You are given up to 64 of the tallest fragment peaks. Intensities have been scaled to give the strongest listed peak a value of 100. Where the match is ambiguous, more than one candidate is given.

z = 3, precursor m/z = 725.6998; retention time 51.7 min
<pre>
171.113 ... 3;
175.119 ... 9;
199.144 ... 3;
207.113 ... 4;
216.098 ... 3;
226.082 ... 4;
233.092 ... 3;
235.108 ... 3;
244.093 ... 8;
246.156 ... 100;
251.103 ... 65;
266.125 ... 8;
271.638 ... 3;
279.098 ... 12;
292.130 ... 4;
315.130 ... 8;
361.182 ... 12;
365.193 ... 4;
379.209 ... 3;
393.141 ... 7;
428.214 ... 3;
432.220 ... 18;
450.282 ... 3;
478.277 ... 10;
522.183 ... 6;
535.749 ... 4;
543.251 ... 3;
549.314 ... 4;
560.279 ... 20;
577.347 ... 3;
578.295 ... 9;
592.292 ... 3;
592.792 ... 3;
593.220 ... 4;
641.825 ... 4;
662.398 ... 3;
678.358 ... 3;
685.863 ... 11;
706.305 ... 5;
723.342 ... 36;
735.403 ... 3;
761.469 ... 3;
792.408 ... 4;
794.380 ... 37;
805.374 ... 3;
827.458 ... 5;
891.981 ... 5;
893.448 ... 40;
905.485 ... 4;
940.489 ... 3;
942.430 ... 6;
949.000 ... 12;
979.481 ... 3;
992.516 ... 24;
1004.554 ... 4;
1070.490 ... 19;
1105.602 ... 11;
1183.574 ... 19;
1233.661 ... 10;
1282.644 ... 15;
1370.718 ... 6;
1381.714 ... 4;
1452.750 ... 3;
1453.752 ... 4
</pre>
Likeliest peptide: DYNEALVHQIVVAYQAN(+0.98)AR - 99%
Modified residues: deamidation on N17 | Theoretical neutral mass: 2174.0756 Da | Precursor error: +0.9 ppm | Intensity explained: 93% | Protein's organism: Cupriavidus necator
Fragment assignments:
- 171.113: int VA
- 175.119: y(1)
- 199.144: int VV
- 207.113: int AY-CO
- 216.098: int NE-CO
- 226.082: int NE-H2O
- 235.108: int AY
- 244.093: int NE
- 246.156: y(2)
- 251.103: a(2)
- 266.125: int HQ
- 279.098: b(2)
- 292.130: int YQ
- 315.130: int NEA
- 361.182: y(3)
- 365.193: int VHQ
- 379.209: int HQI
- 393.141: b(3)
- 428.214: int NEAL
- 432.220: y(4)
- 478.277: int LVHQ
- 522.183: b(4)
- 535.749: b(9)++
- 543.251: y(5)-NH3
- 560.279: y(5)
- 592.292: b(10)++
- 592.792: b(10)++ isotope
- 593.220: b(5)
- 641.825: b(11)++
- 685.863: y(12)++
- 706.305: b(6)
- 723.342: y(6)
- 735.403: y(13)++
- 794.380: y(7)
- 805.374: b(7)
- 827.458: y(15)++
- 891.981: y(16)++
- 893.448: y(8)
- 940.489: y(17)-NH3++
- 942.430: b(8)
- 949.000: y(17)++
- 992.516: y(9)
- 1070.490: b(9)
- 1105.602: y(10)
- 1183.574: b(10)
- 1233.661: y(11)
- 1282.644: b(11)
- 1370.718: y(12)
- 1381.714: b(12)
- 1452.750: b(13)
- 1453.752: b(13) isotope

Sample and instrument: Organism of origin: Cupriavidus necator H16. Protein digestion was performed with trypsin. Instrument: Q Exactive HF, HCD.